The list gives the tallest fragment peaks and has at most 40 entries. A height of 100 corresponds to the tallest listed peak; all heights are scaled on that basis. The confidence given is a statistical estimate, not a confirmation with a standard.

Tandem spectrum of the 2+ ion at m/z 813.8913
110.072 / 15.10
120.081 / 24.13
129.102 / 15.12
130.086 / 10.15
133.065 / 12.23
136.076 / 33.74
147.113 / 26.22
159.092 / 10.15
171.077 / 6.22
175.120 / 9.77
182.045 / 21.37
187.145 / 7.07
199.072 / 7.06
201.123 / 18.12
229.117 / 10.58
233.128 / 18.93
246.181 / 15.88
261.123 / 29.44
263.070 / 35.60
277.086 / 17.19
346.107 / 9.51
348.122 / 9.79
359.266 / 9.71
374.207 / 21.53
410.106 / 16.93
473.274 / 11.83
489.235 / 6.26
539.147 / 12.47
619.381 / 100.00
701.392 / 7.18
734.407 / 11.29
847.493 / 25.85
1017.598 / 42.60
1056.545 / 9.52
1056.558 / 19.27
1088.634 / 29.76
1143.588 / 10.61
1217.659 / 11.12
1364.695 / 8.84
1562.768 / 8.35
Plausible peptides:
#1 DM[+15.9949]M[+15.9949]EAGILDPYLVK - 0.99
Modified residues: oxidation on M2 and oxidation on M3 | Theoretical neutral mass: 1625.7681 Da | Mass error: -0.0 ppm | Explained intensity: 75% | Protein match: T-complex protein 1 subunit theta isoform X1 (cct8, A0ACD6B7F7)
Peak annotations: 129.102: y1-H2O | 130.086: y1-NH3 | 136.076: imm Y | 147.113: y1 | 199.072: b2-CH4SO | 201.123: int(LD-CO) | 229.117: int(LD) | 233.128: int(PY-CO) | 246.181: y2 | 261.123: int(PY) | 263.070: b2 | 277.086: int(M[+15.9949]E) | 346.107: b3-CH4SO | 348.122: int(M[+15.9949]EA) | 359.266: y3 | 374.207: int(PYL) | 410.106: b3 | 473.274: int(PYLV) | 489.235: int(LDPY) | 539.147: b4 | 619.381: y5 | 734.407: y6 | 847.493: y7 | 1017.598: y9 | 1088.634: y10

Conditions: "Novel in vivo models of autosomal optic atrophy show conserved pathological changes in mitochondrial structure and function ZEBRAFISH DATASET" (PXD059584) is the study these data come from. This sample is of Danio rerio origin. Sample conditions: material: larval heads. The peptides come from proteins digested with trypsin. Tandem mass spectra were obtained on Q Exactive. The peak lists were processed by MaxQuant, which moves fragments of known charge to their 1+ m/z.